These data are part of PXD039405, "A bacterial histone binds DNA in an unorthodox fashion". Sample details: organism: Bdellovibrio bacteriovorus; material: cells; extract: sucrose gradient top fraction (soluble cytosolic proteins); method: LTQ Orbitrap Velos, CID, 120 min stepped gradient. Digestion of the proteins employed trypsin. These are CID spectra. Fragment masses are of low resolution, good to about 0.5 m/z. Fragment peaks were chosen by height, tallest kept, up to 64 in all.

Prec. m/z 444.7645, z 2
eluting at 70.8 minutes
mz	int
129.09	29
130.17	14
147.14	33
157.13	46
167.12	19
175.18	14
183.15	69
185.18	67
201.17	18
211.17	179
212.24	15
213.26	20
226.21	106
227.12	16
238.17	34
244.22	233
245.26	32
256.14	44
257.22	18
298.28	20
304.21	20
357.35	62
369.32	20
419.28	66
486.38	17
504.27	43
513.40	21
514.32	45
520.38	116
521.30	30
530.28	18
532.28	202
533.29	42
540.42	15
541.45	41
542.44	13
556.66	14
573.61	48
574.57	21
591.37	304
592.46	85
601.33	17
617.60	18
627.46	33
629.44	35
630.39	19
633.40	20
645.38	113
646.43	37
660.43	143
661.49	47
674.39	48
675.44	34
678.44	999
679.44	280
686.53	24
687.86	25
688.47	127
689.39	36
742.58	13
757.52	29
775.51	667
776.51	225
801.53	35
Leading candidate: IPSAYIPK
How sure: 0.99
Monoisotopic mass: 887.5117 Da
Share of listed intensity explained: 77%
Bond coverage: 7 of 7
Order not shown by the fragments: none
Assigned peaks:
  147.14 y1+
  244.22 y2+
  357.35 y3+
  520.38 y4+
  591.37 y5+
  678.44 y6+
  775.51 y7+
  211.17 b2+
  298.28 b3+
  369.32 b4+
  532.28 b5+
  645.38 b6+
  129.09 y1-H2O+
  226.21 y2-H2O+
  660.43 y6-H2O+
  757.52 y7-H2O+
  514.32 b5-H2O+
  627.46 b6-H2O+
  183.15 a2+
  521.30 y4+ iso1
  533.29 b5+ iso1
  592.46 y5+ iso1
  646.43 b6+ iso1
  679.44 y6+ iso1
  776.51 y7+ iso1